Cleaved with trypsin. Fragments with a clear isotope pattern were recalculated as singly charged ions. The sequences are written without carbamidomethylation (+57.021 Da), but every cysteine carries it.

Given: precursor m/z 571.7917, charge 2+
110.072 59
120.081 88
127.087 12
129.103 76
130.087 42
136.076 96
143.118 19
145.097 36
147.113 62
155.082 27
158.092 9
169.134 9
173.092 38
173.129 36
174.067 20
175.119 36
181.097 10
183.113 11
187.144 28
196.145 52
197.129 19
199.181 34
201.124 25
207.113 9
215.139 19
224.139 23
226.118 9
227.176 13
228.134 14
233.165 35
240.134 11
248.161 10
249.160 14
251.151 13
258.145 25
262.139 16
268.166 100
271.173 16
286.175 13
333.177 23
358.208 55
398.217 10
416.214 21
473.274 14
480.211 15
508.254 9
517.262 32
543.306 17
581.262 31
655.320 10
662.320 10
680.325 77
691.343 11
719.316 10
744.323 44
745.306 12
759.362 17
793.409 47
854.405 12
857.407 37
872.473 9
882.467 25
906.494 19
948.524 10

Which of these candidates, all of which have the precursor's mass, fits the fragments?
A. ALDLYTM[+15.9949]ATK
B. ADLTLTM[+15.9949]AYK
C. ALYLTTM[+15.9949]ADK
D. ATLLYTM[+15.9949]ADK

Answer: D
Matching b and y ions: 2 for A, 1 for B, 5 for C and 9 for D.

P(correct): 99%
Fragment matches:
mz,ion
147.11,y1
262.14,y2
333.18,y3
480.21,y4
581.26,y5
744.32,y6
857.41,y7
173.09,b2
286.18,b3
129.10,y1-H2O
130.09,y1-NH3
416.21,y4-CH4SO
517.26,y5-CH4SO
680.33,y6-CH4SO
793.41,y7-CH4SO
906.49,y8-CH4SO
155.08,b2-H2O
268.17,b3-H2O
145.10,a2
136.08,immonium Y